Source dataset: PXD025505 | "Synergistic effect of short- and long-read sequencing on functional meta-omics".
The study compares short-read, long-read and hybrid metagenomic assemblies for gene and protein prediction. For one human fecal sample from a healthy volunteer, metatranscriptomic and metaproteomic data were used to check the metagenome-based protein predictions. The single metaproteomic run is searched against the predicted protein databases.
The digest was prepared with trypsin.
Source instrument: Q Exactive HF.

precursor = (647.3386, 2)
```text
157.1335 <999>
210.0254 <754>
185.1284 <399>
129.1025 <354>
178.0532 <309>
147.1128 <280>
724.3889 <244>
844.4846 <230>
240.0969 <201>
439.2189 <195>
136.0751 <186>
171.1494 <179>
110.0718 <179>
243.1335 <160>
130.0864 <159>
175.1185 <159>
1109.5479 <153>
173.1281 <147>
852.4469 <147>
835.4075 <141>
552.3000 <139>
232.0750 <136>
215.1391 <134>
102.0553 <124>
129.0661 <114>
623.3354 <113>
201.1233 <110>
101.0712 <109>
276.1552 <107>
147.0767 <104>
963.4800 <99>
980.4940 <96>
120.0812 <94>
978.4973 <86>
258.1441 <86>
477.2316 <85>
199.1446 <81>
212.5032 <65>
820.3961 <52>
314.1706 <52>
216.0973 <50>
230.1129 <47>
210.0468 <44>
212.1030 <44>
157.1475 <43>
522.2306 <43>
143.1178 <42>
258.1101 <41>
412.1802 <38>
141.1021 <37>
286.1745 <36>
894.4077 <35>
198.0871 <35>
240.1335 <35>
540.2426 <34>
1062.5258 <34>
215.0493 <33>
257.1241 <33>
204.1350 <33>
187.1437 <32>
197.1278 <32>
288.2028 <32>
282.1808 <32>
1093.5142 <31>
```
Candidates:
  AIEQQTALYEK (99%)
Modified residues: none
Matched intensity: 56%
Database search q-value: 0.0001
Order not shown by the fragments: A1-I2
Marked peaks:
101.0712  imm Q
102.0553  imm E
129.1025  y1-H2O
130.0864  y1-NH3
136.0751  imm Y
147.1128  y1
157.1335  a2
185.1284  b2
212.1030  int QT-H2O
215.1391  int IE-CO
230.1129  int QT
240.0969  int EQ-H2O
243.1335  int IE
257.1241  int QQ
258.1101  int EQ
258.1441  y2-H2O
276.1552  y2
286.1745  a3
314.1706  b3
439.2189  y3
477.2316  int ALYE
552.3000  y4
623.3354  y5
724.3889  y6
852.4469  y7
963.4800  y8-NH3
1109.5479  y9